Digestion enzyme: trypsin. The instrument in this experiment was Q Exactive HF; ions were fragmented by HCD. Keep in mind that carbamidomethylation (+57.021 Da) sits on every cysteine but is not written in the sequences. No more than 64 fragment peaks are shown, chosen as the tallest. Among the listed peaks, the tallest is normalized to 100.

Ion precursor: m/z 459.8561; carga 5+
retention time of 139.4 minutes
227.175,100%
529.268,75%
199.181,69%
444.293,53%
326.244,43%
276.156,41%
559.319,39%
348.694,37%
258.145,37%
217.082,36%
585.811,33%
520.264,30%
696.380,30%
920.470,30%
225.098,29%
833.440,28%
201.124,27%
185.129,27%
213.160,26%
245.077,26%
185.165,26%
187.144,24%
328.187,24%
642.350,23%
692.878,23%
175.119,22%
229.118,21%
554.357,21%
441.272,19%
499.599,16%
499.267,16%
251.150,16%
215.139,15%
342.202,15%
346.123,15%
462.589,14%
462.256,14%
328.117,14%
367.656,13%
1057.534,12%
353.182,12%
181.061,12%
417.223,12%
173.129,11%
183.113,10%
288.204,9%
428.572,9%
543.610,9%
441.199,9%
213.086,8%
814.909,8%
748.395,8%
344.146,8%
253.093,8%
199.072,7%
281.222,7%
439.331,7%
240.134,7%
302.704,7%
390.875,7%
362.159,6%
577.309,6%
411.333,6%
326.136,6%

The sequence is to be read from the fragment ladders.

Precursor record: m/z 459.8561 | charge 5+ | neutral mass 2294.244 Da.

y series from the C-terminal end, starting value H2O + H+ (19.018):
y1 175.119: +156.101 = R
y2 288.204: +113.085 = L/I
y(n) 444.293: +156.089 = a mass that would fit R, or G + V
y(n) 559.319: +115.026 = D
y(n) 696.380: +137.061 = H
y(n) 833.440: +137.060 = H
y(n) 920.470: +87.030 = S
y(n) 1057.534: +137.064 = H
Last y ion to whole peptide (MH+): 1237.72 = a gap, left open

b series (read from the N-terminus; start 1.007, a proton):
b2 227.175: +226.168 = possibly L/I + L/I
b3 326.244: +99.069 = V
b4 439.331: +113.087 = L/I
b5 554.357: +115.026 = D

Joining the ladders at b 554.357 and y 1057.534: 684.37 = a gap, left open

Partial sequence: (226.168 Da)VLD(684.37 Da)HSHHD(156.089 Da)LR. Leu and Ile weigh the same, so both are written L.

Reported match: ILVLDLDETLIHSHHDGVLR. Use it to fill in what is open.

IL accounts for the 226.168 gap (calc. 226.168).
LDETLI accounts for the 684.37 gap (calc. 684.369).
GV accounts for the 156.089 gap (calc. 156.090).
The peptide's calculated mass is 2294.238 Da.

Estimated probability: 99%
Marked peaks: 227.175 -> b2, 529.268 -> y9 2+, 199.181 -> a2, 444.293 -> y4, 326.244 -> b3, 559.319 -> y5, 348.694 -> y6 2+, 217.082 -> DE-CO internal, 585.811 -> y10 2+, 520.264 -> y9-H2O 2+, 696.380 -> y6, 920.470 -> y8, 225.098 -> HS internal, 833.440 -> y7, 201.124 -> LD-CO internal, 213.160 -> LV internal, 245.077 -> DE internal, 185.165 -> LV-CO internal, 187.144 -> TL-CO internal, 328.187 -> VLD internal, 642.350 -> y11 2+, 692.878 -> y12 2+, 175.119 -> y1, 229.118 -> LD internal, 554.357 -> b5, 441.272 -> LVLD internal, 251.150 -> IH internal, 215.139 -> TL internal, 342.202 -> LDL internal, 346.123 -> DET internal, 462.589 -> y12 3+ iso1, 462.256 -> y12 3+, 328.117 -> DET-H2O internal, 1057.534 -> y9, 353.182 -> y9 3+, 417.223 -> y7 2+, 288.204 -> y2, 428.572 -> y11 3+, 543.610 -> y14 3+, 814.909 -> y14 2+, 748.395 -> y13-H2O 2+, 344.146 -> DLD internal, 253.093 -> HD internal, 439.331 -> b4, 390.875 -> y10 3+, 362.159 -> HSH internal, 411.333 -> a4